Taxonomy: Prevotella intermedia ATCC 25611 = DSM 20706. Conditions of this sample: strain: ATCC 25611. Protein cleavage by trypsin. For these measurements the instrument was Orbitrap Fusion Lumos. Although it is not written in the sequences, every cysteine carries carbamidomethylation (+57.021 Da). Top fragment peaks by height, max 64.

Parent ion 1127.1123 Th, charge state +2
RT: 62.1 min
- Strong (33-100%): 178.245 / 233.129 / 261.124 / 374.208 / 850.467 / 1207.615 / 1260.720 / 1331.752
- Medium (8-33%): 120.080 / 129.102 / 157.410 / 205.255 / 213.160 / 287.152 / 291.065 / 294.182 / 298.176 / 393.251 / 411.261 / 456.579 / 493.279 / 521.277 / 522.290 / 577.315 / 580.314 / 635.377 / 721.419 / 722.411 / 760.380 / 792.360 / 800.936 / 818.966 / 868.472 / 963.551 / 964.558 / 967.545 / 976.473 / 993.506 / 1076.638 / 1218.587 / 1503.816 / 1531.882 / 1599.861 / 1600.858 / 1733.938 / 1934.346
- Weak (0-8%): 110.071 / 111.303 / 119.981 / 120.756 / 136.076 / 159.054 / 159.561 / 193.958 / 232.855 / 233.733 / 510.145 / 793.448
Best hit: PYLFSNSLAPSIIGASLEVFK
Confidence in the match: 99%
Formula: C107H165N23O30; Error: +0.3 ppm; Intensity explained: 60%; Cleavages seen: 15 of 20; Species: Prevotella intermedia; Precursor neutral mass: 2252.210 Da
What each peak is: 120.080: Imm-F | 129.102: y1-H2O | 136.076: Imm-Y | 233.129: a2 | 261.124: b2 | 294.182: y2 | 298.176: internal-PSI | 374.208: b3 | 393.251: y3 | 411.261: internal-PSII | 493.279: a4 | 521.277: b4 | 522.290: y4 | 635.377: y5 | 722.411: y6 | 792.360: b7-NH3 | 793.448: y7 | 850.467: y8 | 963.551: y9 | 964.558: y9+i | 976.473: b9-NH3 | 993.506: b9 | 1076.638: y10 | 1260.720: y12 | 1331.752: y13 | 1531.882: y15